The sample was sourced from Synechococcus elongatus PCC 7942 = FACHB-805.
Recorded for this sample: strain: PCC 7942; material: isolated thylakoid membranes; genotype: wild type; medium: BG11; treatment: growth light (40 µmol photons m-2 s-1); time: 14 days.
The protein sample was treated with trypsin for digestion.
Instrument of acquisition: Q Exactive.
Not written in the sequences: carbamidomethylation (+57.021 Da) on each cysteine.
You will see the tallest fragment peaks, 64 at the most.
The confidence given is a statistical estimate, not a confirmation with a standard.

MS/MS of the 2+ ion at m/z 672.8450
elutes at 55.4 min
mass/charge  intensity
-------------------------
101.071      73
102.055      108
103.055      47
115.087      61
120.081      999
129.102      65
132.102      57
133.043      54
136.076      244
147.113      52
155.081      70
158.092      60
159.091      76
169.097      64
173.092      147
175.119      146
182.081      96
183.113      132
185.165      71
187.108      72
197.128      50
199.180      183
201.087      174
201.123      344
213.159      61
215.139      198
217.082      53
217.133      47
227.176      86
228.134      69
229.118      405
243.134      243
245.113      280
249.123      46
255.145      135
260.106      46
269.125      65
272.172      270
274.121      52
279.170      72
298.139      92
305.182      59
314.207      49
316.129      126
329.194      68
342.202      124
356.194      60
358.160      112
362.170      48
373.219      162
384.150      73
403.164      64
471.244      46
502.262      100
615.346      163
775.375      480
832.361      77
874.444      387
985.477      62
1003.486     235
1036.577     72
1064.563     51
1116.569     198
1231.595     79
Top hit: LDLEVCLETPR [0.99]
Modified residues: only the fixed ones; Theoretical neutral mass: 1343.6755 Da; Error: -0.0 ppm; Cleavages seen: 10 of 10; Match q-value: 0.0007; Protein match: DUF3153 domain-containing protein (Synpcc7942_1494, Q31N45); Location: 160-170
Fragment matches: 775.38 [y6], 229.12 [b2], 874.44 [y7], 201.12 [a2], 272.17 [y2], 243.13 [int(LE)], 1003.49 [y8], 1116.57 [y9], 215.14 [int(LE-CO)], 615.35 [y5], 373.22 [y3], 175.12 [y1], 255.15 [y2-NH3], 342.20 [b3], 358.16 [int(DLE)], 102.06 [immonium E], 502.26 [y4], 1231.60 [y10], 403.16 [int(CLE)], 985.48 [y8-H2O], 356.19 [y3-NH3], 158.09 [y1-NH3], 133.04 [immonium C(cam)], 274.12 [int(CL)], 314.21 [a3], 260.11 [int(VC)], 471.24 [b4]